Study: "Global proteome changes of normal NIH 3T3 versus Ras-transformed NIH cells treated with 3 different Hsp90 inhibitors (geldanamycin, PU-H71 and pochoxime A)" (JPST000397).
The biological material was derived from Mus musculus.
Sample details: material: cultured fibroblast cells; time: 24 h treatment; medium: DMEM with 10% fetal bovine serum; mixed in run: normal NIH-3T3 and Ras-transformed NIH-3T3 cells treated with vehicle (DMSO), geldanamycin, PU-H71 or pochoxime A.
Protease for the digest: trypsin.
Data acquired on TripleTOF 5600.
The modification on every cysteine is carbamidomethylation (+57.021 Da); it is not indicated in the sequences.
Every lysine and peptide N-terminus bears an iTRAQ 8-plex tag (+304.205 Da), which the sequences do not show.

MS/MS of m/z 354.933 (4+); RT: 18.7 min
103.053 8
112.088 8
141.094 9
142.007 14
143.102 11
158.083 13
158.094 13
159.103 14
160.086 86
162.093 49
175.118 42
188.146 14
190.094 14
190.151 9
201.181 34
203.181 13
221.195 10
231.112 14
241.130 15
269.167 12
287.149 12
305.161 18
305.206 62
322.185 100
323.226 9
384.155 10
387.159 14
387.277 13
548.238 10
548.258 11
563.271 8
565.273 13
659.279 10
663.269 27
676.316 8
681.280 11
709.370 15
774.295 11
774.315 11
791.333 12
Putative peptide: QFREDDFR, 0.90
Modified residues: only the fixed ones | Molecular formula: C55[13C]7H93N18[15N]O19 | Calculated monoisotopic mass: 1415.7100 Da | Explained intensity: 28% | Bond coverage: 3 of 7 | Protein: Serine hydroxymethyltransferase, mitochondrial (Shmt2, Q9CZN7)
Fragment ions: y1 at 175.12 | y2 at 322.19 | y5 at 681.28 | y1-NH3 at 158.09 | y2-NH3 at 305.16 | y5-H2O at 663.27 | imm. R-NH3 at 112.09